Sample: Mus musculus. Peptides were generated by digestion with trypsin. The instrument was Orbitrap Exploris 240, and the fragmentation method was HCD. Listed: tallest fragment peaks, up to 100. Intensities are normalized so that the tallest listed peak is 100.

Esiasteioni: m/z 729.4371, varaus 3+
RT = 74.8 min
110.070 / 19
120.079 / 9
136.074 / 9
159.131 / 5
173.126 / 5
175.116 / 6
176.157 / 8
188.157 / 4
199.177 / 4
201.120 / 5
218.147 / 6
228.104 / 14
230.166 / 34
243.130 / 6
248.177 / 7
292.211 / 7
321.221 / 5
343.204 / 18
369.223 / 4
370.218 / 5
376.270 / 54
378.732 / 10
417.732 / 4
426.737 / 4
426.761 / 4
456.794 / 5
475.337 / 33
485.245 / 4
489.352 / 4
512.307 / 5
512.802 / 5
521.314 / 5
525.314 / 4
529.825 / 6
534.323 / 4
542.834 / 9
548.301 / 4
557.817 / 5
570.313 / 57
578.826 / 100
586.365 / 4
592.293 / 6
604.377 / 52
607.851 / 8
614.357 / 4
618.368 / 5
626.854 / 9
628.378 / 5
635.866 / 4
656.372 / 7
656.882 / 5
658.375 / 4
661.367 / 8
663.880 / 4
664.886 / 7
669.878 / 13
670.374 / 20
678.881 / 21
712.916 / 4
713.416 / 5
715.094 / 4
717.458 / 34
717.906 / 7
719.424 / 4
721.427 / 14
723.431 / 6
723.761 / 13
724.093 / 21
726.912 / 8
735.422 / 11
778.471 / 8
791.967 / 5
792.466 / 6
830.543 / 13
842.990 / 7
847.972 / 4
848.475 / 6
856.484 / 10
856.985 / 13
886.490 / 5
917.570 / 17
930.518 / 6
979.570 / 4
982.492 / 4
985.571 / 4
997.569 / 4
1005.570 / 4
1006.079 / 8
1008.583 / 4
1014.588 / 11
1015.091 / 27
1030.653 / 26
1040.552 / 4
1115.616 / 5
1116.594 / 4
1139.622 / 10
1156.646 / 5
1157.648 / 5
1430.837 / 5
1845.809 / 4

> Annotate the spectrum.
y1 +K[TMT6plex] at 376.270; y2 +V at 475.337; y3 +E at 604.377; y4 +I at 717.458; y5 +L at 830.543; y6 +S at 917.570; y7 +L at 1030.653; y11 at 1430.837; b3^2+ +[TMT6plex]-VRR at 321.221; b4^2+ +D at 378.732; b7^2+ +LAT at 521.314; b8 +D at 1156.646; b8^2+ at 578.826; b10^2+ +LS at 678.881; b11^2+ +L at 735.422; b12^2+ +I at 791.967; b13^2+ +E at 856.484; y3-18 at 586.365; b4-17^2+ at 370.218; b5-17^2+ at 426.761; b7-18^2+ at 512.307; b7-17^2+ at 512.802; b8-17 at 1139.622; b8-17^2+ at 570.313; b9-17^2+ at 626.854; b10-18^2+ at 669.878; b10-17^2+ at 670.374; b11-17^2+ at 726.912; b13-17^2+ at 847.972; prec-18^3+ at 723.431; prec-17^3+ at 723.761; internal LS-28 at 173.126; internal LS at 201.120; internal IE at 243.130; tag ion at 230.166; prec-17^3+ isotope at 724.093; b12^2+ isotope at 792.466; b13-17^2+ isotope at 848.475; b13^2+ isotope at 856.985; b8 isotope at 1157.648

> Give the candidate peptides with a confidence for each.
[TMT6plex]-VRRDLATDLSLIEVK[TMT6plex] (0.99)